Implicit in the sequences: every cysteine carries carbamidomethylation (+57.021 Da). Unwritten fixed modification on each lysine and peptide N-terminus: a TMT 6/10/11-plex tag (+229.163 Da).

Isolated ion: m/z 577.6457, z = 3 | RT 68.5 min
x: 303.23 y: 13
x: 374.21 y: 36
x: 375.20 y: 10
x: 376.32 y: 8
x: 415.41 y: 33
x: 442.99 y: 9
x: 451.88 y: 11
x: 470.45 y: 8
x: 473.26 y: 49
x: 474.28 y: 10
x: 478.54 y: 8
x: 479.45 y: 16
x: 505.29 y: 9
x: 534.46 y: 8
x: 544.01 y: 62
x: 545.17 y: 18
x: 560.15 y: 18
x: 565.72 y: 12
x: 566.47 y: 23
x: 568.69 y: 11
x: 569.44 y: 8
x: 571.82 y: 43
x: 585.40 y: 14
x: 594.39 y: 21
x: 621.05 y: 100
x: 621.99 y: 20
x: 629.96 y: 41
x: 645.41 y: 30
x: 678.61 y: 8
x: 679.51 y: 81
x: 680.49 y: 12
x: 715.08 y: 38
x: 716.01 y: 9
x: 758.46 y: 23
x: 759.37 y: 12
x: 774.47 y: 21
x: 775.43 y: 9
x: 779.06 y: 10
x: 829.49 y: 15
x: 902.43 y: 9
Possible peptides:
  TLEGQAQETAVAQR | 99%
Formula: C69[13C]4H124N21[15N]O26
Precursor error: -0.5 ppm
Explained intensity: 81%
Bonds covered: 9 of 13
Protein match: Protein AHNAK2 (AHNAK2, Q8IVF2)
Organism: Homo sapiens
Fragment ions: 303.23 -> y2; 374.21 -> y3; 375.20 -> y3 iso1; 415.41 -> b6(2+); 451.88 -> y8(2+); 470.45 -> b7-18(2+); 473.26 -> y4; 474.28 -> y4 iso1; 478.54 -> y9-18(2+); 479.45 -> b7(2+); 544.01 -> b8(2+); 571.82 -> p-18(3+); 585.40 -> b9-18(2+); 594.39 -> b9(2+); 621.05 -> b10-18(2+); 629.96 -> b10(2+); 645.41 -> y6; 679.51 -> b11(2+); 715.08 -> b12(2+); 758.46 -> b5; 759.37 -> b5 iso1; 774.47 -> y7; 775.43 -> y7 iso1; 779.06 -> b13(2+); 829.49 -> b6; 902.43 -> y8

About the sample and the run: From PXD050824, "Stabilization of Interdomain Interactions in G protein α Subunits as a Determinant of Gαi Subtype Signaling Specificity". Organism(s): Homo sapiens. enzyme=trypsin. Run on Orbitrap Fusion, fragmented with CID. Low-resolution MS/MS; allow 0.5 m/z on fragment masses.